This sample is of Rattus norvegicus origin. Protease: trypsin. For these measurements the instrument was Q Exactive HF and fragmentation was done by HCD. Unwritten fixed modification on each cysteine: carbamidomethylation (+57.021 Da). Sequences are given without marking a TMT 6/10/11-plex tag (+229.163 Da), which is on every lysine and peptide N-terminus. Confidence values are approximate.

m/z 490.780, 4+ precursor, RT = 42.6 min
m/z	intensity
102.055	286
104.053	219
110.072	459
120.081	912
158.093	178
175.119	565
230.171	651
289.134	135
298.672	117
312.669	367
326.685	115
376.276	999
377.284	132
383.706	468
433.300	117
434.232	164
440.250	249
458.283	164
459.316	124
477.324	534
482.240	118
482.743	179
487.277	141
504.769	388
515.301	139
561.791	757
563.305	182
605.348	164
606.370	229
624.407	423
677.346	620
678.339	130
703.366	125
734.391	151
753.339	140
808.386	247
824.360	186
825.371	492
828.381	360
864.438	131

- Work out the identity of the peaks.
  376.276,y1
477.324,y2
515.301,b3
326.685,b4^2
383.706,b5^2
440.250,b6^2
504.769,b7^2
561.791,b8^2
459.316,y2-18
102.055,immonium E
110.072,immonium H
120.081,immonium F
230.171,intact tag

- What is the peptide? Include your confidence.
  {"DGIHNLENITFTK": "99%"}

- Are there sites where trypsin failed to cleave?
  No site was missed.

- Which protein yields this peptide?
  Proteasome subunit beta type-2 (Psmb2, P40307), residues 186 to 198.